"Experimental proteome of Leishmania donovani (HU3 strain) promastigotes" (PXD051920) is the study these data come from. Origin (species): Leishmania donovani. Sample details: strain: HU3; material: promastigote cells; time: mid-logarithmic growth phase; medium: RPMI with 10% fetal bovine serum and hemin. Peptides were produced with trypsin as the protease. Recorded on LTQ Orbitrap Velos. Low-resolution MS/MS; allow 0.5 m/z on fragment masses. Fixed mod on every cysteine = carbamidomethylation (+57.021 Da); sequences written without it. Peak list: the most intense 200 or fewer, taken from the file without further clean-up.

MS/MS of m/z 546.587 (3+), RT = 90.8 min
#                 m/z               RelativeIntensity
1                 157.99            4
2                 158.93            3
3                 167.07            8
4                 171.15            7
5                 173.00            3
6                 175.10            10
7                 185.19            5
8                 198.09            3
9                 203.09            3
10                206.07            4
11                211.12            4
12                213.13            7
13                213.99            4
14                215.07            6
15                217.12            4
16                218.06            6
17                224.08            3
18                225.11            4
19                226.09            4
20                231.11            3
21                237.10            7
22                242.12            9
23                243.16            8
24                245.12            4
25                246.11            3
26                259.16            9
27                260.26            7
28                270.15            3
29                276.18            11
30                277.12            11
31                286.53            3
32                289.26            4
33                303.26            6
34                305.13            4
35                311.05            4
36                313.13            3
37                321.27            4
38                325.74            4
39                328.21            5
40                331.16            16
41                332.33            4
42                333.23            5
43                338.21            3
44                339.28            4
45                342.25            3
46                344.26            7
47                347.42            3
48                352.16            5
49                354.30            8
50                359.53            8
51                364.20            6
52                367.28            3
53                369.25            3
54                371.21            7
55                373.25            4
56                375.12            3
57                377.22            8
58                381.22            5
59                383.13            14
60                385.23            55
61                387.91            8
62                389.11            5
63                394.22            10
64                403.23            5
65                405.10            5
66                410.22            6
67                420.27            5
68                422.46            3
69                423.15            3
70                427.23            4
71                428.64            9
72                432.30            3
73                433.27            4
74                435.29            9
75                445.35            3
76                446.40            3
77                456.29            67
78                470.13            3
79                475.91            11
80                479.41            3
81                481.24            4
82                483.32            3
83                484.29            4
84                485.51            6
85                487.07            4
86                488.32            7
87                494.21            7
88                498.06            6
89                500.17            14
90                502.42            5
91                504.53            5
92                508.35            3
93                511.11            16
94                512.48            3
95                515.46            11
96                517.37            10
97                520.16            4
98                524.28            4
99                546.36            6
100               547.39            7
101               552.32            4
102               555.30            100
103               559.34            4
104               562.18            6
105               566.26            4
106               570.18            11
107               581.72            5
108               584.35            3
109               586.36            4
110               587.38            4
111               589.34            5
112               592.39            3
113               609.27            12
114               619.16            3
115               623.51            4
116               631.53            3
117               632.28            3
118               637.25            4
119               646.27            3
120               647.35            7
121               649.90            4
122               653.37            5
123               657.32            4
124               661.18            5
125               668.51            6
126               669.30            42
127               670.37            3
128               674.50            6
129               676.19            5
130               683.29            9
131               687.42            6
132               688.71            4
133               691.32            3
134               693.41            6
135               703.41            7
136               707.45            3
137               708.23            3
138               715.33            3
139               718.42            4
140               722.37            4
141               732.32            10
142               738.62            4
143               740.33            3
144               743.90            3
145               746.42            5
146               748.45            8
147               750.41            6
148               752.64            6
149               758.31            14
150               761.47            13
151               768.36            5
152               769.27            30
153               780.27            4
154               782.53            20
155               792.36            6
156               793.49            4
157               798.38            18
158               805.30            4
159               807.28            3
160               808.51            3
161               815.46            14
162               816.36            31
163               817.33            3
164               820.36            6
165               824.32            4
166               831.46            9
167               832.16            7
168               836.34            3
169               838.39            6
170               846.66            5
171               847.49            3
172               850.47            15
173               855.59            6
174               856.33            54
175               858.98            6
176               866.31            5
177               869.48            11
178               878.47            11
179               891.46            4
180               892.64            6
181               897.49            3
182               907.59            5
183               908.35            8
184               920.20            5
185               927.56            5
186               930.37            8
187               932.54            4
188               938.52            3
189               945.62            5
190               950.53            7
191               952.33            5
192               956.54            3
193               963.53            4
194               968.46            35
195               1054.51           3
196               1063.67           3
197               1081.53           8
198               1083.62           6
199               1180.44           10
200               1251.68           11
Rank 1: GGHNGFVLSCDYSPK 99%
PTMs: only the fixed ones
Elemental formula: C71H104N20O23S
Intensity explained: 18%
Stretches of unproven order: G1-G5, S13-K15
Assigned peaks: 331.16 y3, 494.21 y4, 609.27 y5, 769.27 y6, 385.23 y6++, 856.33 y7, 428.64 y7++, 423.15 b5, 570.18 b6, 669.30 b7, 869.48 b9, 435.29 b9++, 515.46 b10++, 670.37 b7 13C